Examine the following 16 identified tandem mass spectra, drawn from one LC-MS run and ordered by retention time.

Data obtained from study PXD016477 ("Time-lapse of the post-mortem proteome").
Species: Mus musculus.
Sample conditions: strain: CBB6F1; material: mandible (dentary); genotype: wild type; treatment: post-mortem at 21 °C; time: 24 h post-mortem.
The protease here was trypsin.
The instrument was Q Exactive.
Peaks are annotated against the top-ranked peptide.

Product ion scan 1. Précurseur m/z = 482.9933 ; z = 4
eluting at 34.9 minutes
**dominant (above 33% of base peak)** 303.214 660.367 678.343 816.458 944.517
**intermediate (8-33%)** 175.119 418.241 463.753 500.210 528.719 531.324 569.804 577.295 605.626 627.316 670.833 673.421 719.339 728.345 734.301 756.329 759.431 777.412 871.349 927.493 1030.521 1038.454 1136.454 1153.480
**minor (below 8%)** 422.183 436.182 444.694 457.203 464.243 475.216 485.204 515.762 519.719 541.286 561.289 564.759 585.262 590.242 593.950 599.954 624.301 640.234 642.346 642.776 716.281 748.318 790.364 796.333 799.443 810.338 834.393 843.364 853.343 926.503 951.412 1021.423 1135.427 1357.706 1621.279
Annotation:
y1 175.119
y2 303.214
y3 418.241
y8-H2O++ 463.753
y4 531.324
y9++ 541.286
y10-NH3++ 561.289
y10++ 569.804
b12++ 585.262
y17+++ 605.626
y11++ 627.316
y5 660.367
y12++ 670.833
y13-H2O++ 719.339
y13++ 728.345
y6 759.431
b8 790.364
y7 816.458
y8-H2O 926.503
y8-NH3 927.493
y8 944.517
Interpretation: LSGSKDSN[Deamidated]GHQGVELDKR with an M+1 precursor
Certainty: 90%
Mods: deamidation on N8; Formula: C78H130N26O31; From protein: Dentin sialophosphoprotein (Dspp, P97399); Measured neutral mass: 1927.944 Da (M+1 peak)

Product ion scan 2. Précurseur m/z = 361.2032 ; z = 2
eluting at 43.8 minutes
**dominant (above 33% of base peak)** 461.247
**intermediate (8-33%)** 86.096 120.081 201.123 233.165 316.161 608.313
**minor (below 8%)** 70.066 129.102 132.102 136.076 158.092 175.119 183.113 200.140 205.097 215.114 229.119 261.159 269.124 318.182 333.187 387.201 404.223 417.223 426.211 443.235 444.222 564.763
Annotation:
L/I immonium 86.096
F immonium 120.081
y1-NH3 158.092
y1 175.119
int(FG) 205.097
y2-NH3 215.114
a2 233.165
b2 261.159
y3-NH3 316.161
b3 318.182
y3 333.187
y4-NH3 387.201
y4 404.223
y5-H2O 443.235
y5-NH3 444.222
y5 461.247
y6 608.313
Interpretation: IFGATGR
Certainty: 99%
Mods: none; Formula: C32H52N10O9; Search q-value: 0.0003; From protein: Flavin reductase (NADPH) (Blvrb, Q923D2); Measured neutral mass: 720.392 Da; Termini: one end was not made by the enzyme

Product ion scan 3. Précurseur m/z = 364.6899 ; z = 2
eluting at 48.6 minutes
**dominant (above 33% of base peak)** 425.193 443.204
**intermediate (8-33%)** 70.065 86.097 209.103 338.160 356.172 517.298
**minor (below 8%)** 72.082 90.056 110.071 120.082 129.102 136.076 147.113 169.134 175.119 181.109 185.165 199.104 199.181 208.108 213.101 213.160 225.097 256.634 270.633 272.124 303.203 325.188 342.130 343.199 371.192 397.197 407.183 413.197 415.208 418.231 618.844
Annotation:
P immonium 70.065
V immonium 72.082
y1 90.056
H immonium 110.071
F immonium 120.082
a2 181.109
b2 209.103
b4-H2O++ 213.101
b5++ 270.633
b3-H2O 338.160
b3 356.172
a4 415.208
b4-H2O 425.193
b4 443.204
Interpretation: HAFSPVA
Certainty: 95%
Mods: none; Formula: C34H49N9O9; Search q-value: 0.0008; From protein: Alpha-2-HS-glycoprotein (Ahsg, P29699); Measured neutral mass: 727.365 Da; Termini: one end was not made by the enzyme

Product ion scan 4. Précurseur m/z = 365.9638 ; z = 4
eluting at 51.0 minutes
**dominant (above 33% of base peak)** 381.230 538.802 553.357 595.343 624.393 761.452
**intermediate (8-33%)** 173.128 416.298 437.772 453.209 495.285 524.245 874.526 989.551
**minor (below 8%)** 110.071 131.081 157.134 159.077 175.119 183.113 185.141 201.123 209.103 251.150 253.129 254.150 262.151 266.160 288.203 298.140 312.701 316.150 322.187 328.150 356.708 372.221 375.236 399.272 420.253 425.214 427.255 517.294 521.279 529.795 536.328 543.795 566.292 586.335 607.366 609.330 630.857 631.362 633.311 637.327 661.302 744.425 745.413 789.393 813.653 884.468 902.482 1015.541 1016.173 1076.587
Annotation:
H immonium 110.071
int(SA-CO) 131.081
int(SA) 159.077
a2 173.128
y1 175.119
b2-H2O 183.113
b2 201.123
int(HA) 209.103
int(LH) 251.150
b3-H2O 254.150
int(HK) 266.160
y2 288.203
int(LSD-H2O) 298.140
y5++ 312.701
int(LSD) 316.150
int(LHA) 322.187
y6++ 381.230
y3-NH3 399.272
y3 416.298
y7++ 437.772
int(SDLH) 453.209
y8++ 495.285
y9-H2O++ 529.795
y4-NH3 536.328
y9++ 538.802
y4 553.357
y10-H2O++ 586.335
y10++ 595.343
y5-NH3 607.366
y5 624.393
y11++ 630.857
y6-NH3 744.425
y6 761.452
y9 1076.587
Interpretation: LSALSDLHAHKLR
Certainty: 99%
Mods: none; Formula: C64H109N21O18; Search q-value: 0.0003; Measured neutral mass: 1459.826 Da; Termini: one end was not made by the enzyme

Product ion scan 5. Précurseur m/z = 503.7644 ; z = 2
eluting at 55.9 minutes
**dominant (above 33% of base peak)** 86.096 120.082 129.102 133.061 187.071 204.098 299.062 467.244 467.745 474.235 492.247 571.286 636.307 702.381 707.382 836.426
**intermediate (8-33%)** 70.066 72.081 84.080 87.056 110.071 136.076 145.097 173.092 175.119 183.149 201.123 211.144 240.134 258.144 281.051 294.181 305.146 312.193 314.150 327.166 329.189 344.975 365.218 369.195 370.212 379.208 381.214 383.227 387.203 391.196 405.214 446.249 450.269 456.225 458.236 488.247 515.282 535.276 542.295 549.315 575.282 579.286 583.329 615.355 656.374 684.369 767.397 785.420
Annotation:
P immonium 70.066
K-NH3 immonium 84.080
L/I immonium 86.096
N immonium 87.056
F immonium 120.082
y1 133.061
int(TA-CO) 145.097
int(TA) 173.092
int(PL-CO) 183.149
y2-NH3 187.071
y2 204.098
int(PL) 211.144
b2-H2O 240.134
b2 258.144
int(PLT-H2O) 294.181
y3 305.146
int(PLT) 312.193
int(PLTA) 383.227
b3-H2O 387.203
b3 405.214
b4-H2O 474.235
b4 492.247
y5 515.282
b5-H2O 571.286
b6-H2O 684.369
b6 702.381
b7-H2O 785.420
Interpretation: EKFSPLTAN
Certainty: 99%
Mods: none; Formula: C45H71N11O15; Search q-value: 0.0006; From protein: ATP synthase peripheral stalk subunit OSCP, mitochondrial (Atp5po, Q9DB20); Measured neutral mass: 1005.514 Da; Termini: one end was not made by the enzyme

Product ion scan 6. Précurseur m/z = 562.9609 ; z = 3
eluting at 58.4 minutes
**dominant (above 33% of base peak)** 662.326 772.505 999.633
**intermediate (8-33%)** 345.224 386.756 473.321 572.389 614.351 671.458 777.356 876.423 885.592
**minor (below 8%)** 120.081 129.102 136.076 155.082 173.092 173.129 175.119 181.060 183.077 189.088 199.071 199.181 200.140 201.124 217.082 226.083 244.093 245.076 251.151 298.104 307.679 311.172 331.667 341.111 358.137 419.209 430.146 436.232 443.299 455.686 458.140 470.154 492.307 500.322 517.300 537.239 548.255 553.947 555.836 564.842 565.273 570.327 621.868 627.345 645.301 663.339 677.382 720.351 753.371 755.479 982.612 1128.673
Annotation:
a2 173.092
int(TV-CO) 173.129
y1 175.119
b2-H2O 183.077
int(TV) 201.124
int(DE-CO) 217.082
int(EN-H2O) 226.083
int(EN) 244.093
int(DE) 245.076
b3-H2O 298.104
y3 345.224
int(NEN) 358.137
y7++ 386.756
y8++ 443.299
y4 473.321
y9++ 500.322
y10-H2O++ 555.836
y10++ 564.842
y5 572.389
y11++ 621.868
y6 671.458
y12-H2O++ 677.382
y7-NH3 755.479
y7 772.505
y8 885.592
y9-NH3 982.612
y9 999.633
y10 1128.673
Interpretation: EADENENITVVKGIR
Certainty: 99%
Mods: none; Formula: C70H119N21O27; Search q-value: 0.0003; From protein: MICOS complex subunit Mic19 (Chchd3, Q9CRB9); Measured neutral mass: 1685.861 Da; Termini: one end was not made by the enzyme

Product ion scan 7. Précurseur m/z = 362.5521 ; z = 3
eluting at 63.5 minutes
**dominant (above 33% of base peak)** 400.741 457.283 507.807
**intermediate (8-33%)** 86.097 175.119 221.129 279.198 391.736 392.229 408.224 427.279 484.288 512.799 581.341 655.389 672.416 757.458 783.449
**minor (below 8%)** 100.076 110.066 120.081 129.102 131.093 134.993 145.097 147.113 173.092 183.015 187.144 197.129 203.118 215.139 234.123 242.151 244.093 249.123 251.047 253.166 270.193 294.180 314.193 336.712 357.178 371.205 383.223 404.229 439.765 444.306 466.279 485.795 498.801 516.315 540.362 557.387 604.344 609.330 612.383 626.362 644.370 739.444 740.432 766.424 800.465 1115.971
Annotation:
L/I immonium 86.097
a2 145.097
b2 173.092
y1 175.119
int(TL-CO) 187.144
int(TL-H2O) 197.129
int(TL) 215.139
int(LQ) 242.151
int(QD) 244.093
int(IR) 270.193
y4++ 279.198
y2-NH3 314.193
y5++ 336.712
int(LQD) 357.178
y6-H2O++ 391.736
y6-NH3++ 392.229
y6++ 400.741
y3-NH3 427.279
y3 444.306
y7++ 457.283
y8-H2O++ 498.801
y8++ 507.807
y4-NH3 540.362
y4 557.387
y5-NH3 655.389
y5 672.416
y6-NH3 783.449
Interpretation: ATLQDIIRR
Certainty: 99%
Mods: none; Formula: C46H84N16O14; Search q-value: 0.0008; Measured neutral mass: 1084.634 Da; Termini: one end was not made by the enzyme

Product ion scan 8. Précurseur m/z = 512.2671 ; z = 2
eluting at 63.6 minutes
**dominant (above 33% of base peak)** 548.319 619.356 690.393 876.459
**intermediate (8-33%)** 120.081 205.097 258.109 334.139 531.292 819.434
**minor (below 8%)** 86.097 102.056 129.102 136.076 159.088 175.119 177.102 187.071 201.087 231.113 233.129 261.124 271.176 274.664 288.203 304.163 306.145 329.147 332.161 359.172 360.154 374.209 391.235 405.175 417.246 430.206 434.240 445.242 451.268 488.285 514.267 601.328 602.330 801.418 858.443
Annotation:
L/I immonium 86.097
E immonium 102.056
F immonium 120.081
Y immonium 136.076
y1 175.119
a2 177.102
int(GE) 187.071
int(EA) 201.087
b2 205.097
int(PY-CO) 233.129
int(GEA) 258.109
int(PY) 261.124
y2-NH3 271.176
y4++ 274.664
y2 288.203
a3 306.145
int(GEAA) 329.147
int(APY) 332.161
b3 334.139
int(PYL) 374.209
b4 405.175
y3-NH3 434.240
int(APYL) 445.242
y3 451.268
y4-NH3 531.292
y4 548.319
y5-NH3 602.330
y5 619.356
y6 690.393
y7-H2O 801.418
y7 819.434
y8-H2O 858.443
y8 876.459
Interpretation: FGEAAPYLR
Certainty: 99%
Mods: none; Formula: C48H70N12O13; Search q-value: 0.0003; Measured neutral mass: 1022.520 Da; Termini: one end was not made by the enzyme

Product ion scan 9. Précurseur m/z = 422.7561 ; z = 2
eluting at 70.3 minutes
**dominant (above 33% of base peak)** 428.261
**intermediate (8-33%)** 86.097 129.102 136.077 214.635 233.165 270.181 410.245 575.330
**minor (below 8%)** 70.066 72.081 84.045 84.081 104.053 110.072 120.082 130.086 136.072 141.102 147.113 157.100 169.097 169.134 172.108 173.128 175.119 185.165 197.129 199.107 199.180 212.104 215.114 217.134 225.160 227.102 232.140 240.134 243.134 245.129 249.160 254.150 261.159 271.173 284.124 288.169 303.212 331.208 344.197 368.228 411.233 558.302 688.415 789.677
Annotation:
P immonium 70.066
V immonium 72.081
L/I immonium 86.097
F immonium 120.082
a2 129.102
int(PV-CO) 169.134
y1 175.119
int(PV) 197.129
y4++ 214.635
y2-NH3 215.114
int(FP-CO) 217.134
y2 232.140
int(IF-CO) 233.165
int(FP) 245.129
int(PVG) 254.150
int(IF) 261.159
b3 270.181
y5++ 288.169
y3 331.208
int(FPV) 344.197
y4-NH3 411.233
y4 428.261
y5-NH3 558.302
y5 575.330
y6 688.415
Interpretation: GVIFPVGR
Certainty: 99%
Mods: none; Formula: C40H65N11O9; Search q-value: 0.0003; Measured neutral mass: 843.498 Da; Termini: one end was not made by the enzyme

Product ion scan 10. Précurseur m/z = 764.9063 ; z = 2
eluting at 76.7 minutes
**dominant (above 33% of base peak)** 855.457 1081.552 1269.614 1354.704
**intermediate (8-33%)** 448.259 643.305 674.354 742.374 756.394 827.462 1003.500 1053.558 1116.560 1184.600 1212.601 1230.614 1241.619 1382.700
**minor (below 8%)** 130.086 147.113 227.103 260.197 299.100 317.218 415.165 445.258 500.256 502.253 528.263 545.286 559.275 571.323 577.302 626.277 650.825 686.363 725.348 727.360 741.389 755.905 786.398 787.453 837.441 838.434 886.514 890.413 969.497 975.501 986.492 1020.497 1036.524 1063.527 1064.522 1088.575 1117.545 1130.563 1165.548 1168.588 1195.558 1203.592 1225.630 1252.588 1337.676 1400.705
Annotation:
y1-NH3 130.086
y1 147.113
int(PE) 227.103
y2 260.197
y3 317.218
int(PEMG) 415.165
y4 448.259
y5 577.302
b5-NH3 626.277
b5 643.305
y6 674.354
b6-NH3 725.348
b6 742.374
precursor-H2O++ 755.905
precursor-NH3++ 756.394
a7 827.462
b7-H2O 837.441
b7-NH3 838.434
b7 855.457
y8 886.514
a9 1053.558
b9-NH3 1064.522
b9 1081.552
a10 1184.600
b10-NH3 1195.558
b10 1212.601
y11-H2O 1241.619
b11-NH3 1252.588
b11 1269.614
y12-H2O 1354.704
b12 1382.700
Interpretation: RLEEDVLPEMGIK
Certainty: 99%
Mods: none; Formula: C66H113N17O22S; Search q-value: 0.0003; From protein: Serine protease inhibitor A3K (Serpina3k, P07759); Measured neutral mass: 1527.798 Da; Termini: one end was not made by the enzyme

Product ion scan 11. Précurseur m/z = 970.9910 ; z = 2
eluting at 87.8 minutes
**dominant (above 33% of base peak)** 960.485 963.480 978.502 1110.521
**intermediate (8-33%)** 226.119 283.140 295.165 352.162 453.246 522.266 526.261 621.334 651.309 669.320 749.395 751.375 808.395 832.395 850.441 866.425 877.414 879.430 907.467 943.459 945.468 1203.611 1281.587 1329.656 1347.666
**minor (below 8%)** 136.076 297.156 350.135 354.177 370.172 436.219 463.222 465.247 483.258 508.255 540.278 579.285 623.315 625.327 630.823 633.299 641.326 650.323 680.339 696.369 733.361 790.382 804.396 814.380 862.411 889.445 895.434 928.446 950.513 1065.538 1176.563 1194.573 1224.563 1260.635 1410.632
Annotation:
Y immonium 136.076
int(PQ) 226.119
int(GPQ) 283.140
y2 295.165
int(QPA) 297.156
int(GEY) 350.135
int(AGPQ) 354.177
int(PQGS) 370.172
b5-NH3 436.219
b5 453.246
y4-H2O 463.222
int(PQGSL) 483.258
int(PQPAQ) 522.266
int(PAQTGA) 526.261
int(PQGSLG) 540.278
b7 621.334
int(PQPAQT) 623.315
b8 749.395
b9 850.441
y8 866.425
b10 907.467
y9-H2O 945.468
b11-H2O 960.485
y9 963.480
b11 978.502
b13 1203.611
b14 1260.635
b15-H2O 1329.656
b15 1347.666
Interpretation: VAGPQPAQTGAPQGSLGEYL
Certainty: 99%
Mods: none; Formula: C85H133N23O29; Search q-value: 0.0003; Measured neutral mass: 1939.967 Da; Termini: one end was not made by the enzyme

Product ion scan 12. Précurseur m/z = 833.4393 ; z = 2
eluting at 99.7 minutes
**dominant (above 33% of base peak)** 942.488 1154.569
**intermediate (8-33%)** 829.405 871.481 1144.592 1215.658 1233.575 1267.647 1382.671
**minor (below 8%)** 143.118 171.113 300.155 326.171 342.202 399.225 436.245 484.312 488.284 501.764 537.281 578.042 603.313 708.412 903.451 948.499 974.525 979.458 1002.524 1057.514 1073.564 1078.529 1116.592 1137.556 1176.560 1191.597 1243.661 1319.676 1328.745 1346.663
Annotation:
a2 143.118
b2 171.113
int(DLP) 326.171
int(LDL) 342.202
b4 399.225
y4 488.284
y5 603.313
y7 829.405
y8 942.488
y9 1057.514
y10-NH3 1137.556
y10 1154.569
y11 1267.647
y12 1382.671
Interpretation: AVLDLPDLPEDELAR
Certainty: 99%
Mods: none; Formula: C73H120N18O26; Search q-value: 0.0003; From protein: Hypoxia up-regulated protein 1 (Hyou1, Q9JKR6); Measured neutral mass: 1664.864 Da; Termini: one end was not made by the enzyme

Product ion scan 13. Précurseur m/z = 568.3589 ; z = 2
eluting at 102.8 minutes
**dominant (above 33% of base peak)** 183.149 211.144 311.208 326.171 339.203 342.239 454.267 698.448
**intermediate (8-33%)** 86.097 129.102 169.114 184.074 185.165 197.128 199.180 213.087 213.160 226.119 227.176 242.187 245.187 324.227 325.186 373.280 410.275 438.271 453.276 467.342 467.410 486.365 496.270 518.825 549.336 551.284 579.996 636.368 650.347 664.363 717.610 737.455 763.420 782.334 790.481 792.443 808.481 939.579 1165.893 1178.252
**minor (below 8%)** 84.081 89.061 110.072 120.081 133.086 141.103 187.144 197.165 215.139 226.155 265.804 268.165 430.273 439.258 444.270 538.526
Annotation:
K-NH3 immonium 84.081
L/I immonium 86.097
b2 197.128
int(PAG) 226.119
y2-H2O 227.176
y2 245.187
b3 268.165
b4 325.186
int(LPD) 326.171
int(PAGL) 339.203
y3 373.280
a5 410.275
b5 438.271
int(LPDL) 439.258
int(PDLK) 454.267
y4 486.365
y10++ 518.825
int(PAGLPD) 551.284
b7 650.347
y6 698.448
b8 763.420
y9 939.579
Interpretation: VPAGLPDLKLL
Certainty: 99%
Mods: none; Formula: C54H94N12O14; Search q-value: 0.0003; From protein: Biglycan (Bgn, P28653); Measured neutral mass: 1134.703 Da; Termini: one end was not made by the enzyme

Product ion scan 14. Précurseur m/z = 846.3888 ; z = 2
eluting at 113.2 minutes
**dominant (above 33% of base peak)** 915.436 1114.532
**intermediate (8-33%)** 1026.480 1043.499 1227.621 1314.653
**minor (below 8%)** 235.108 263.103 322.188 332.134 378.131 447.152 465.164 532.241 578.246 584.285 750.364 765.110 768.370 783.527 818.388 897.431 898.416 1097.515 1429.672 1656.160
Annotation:
a2 235.108
b2 263.103
y2 322.188
b3 378.131
b4-H2O 447.152
b4 465.164
b5 578.246
y4 584.285
int(PSFFDR) 750.364
y6 818.388
y7-H2O 897.431
y7-NH3 898.416
y7 915.436
y8-NH3 1026.480
y8 1043.499
y9-NH3 1097.515
y9 1114.532
y10 1227.621
y11 1314.653
y12 1429.672
Interpretation: DFDSLAQPSFFDRF
Certainty: 99%
Mods: none; Formula: C79H106N18O24; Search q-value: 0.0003; From protein: Collagen alpha-2(VI) chain (Col6a2, Q02788); Measured neutral mass: 1690.763 Da; Termini: one end was not made by the enzyme

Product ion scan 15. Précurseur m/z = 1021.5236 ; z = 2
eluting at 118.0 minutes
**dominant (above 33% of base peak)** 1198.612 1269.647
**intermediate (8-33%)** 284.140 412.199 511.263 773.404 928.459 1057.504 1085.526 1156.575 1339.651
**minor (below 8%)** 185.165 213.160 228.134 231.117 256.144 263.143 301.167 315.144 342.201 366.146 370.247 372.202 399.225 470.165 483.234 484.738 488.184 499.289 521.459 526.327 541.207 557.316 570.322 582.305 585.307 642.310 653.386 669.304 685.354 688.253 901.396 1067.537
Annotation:
a2 185.165
b2 213.160
int(QV) 228.134
int(VM) 231.117
int(PW-CO) 256.144
y2 263.143
int(PW) 284.140
int(WQ) 315.144
b3 342.201
int(KGIA) 370.247
b4 399.225
int(PWQ) 412.199
int(APWQ) 483.234
int(PWQV) 511.263
b5 585.307
int(PWQVM) 642.310
y6 773.404
b10 1085.526
b11 1198.612
b12 1269.647
Interpretation: IVEGWDAEKGIAPWQVML
Certainty: 90%
Mods: none; Formula: C95H144N22O26S; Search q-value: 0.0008; From protein: Prothrombin (F2, P19221); Measured neutral mass: 2041.033 Da; Termini: one end was not made by the enzyme

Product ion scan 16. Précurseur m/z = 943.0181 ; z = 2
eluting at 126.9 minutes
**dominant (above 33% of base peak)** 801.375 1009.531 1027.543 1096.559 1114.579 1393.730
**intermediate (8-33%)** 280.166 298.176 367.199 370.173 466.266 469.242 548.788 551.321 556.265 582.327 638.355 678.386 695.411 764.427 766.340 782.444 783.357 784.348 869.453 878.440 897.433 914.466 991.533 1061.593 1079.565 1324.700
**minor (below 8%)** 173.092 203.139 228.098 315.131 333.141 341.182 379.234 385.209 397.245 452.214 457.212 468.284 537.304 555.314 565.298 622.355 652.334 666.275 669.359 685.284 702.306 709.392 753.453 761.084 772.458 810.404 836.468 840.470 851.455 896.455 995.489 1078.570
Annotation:
int(AT) 173.092
y2 203.139
b3-H2O 228.098
int(LSP-H2O) 280.166
int(LSP) 298.176
b4-H2O 315.131
b4 333.141
int(PTGN) 370.173
int(SPLS) 385.209
int(PLSV) 397.245
int(PLSVA) 468.284
int(PTGNV) 469.242
int(PTGNVL) 582.327
b8-NH3 685.284
b8 702.306
y8-H2O 753.453
b9-H2O 783.357
b9-NH3 784.348
b9 801.375
b10-H2O 896.455
b10-NH3 897.433
b10 914.466
b11-H2O 1009.531
b11 1027.543
b12-H2O 1096.559
b12 1114.579
b14 1324.700
b15-H2O 1393.730
Interpretation: SSASPTGNVLLSPLSVATAL
Certainty: 90%
Mods: none; Formula: C82H141N21O29; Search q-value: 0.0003; From protein: Pigment epithelium-derived factor (Serpinf1, P97298); Measured neutral mass: 1884.022 Da; Termini: one end was not made by the enzyme